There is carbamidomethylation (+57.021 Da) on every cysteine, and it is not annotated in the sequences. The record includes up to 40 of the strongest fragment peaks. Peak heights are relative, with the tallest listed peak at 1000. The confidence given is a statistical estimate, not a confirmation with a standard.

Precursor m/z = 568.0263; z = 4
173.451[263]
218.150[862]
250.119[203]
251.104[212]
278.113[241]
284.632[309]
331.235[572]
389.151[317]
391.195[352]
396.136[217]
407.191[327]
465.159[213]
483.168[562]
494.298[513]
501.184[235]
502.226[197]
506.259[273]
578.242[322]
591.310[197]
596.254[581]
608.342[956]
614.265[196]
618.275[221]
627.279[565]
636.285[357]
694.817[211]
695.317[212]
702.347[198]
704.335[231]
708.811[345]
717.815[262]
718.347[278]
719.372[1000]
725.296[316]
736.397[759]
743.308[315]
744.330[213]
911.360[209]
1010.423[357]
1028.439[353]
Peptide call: EM[Oxidation]HSLEEGVKDYVQNYLAK - very strong
Modifications: oxidation on M2
Calculated monoisotopic mass: 2268.0732 Da
Share of listed intensity explained: 73%
Cleavages seen: 10 of 18
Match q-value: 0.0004
Species: Fusobacterium nucleatum
Residues whose order the peaks leave open: E1-L5, E7-V9, K10-D11, A18-K19
Ions assigned:
218.150: y2
250.119: NY-CO internal
278.113: NY internal
331.235: y3
396.136: b3-H2O
407.191: KDY internal
483.168: b4-H2O
494.298: y4
506.259: VKDY internal
591.310: y5-NH3
596.254: b5-H2O
608.342: y5
614.265: b5
627.279: b11-H2O(2+)
636.285: b11(2+)
708.811: b12-H2O(2+)
717.815: b12(2+)
719.372: y6-NH3
725.296: b6-H2O
736.397: y6
743.308: b6
911.360: b8-H2O
1010.423: b9-H2O
1028.439: b9

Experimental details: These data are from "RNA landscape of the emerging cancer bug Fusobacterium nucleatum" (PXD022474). Taxon: Fusobacterium nucleatum subsp. nucleatum ATCC 23726. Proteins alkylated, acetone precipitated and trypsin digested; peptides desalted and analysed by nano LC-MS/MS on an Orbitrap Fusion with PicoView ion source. The proteins underwent trypsin digestion. Instrument: Orbitrap Fusion, HCD.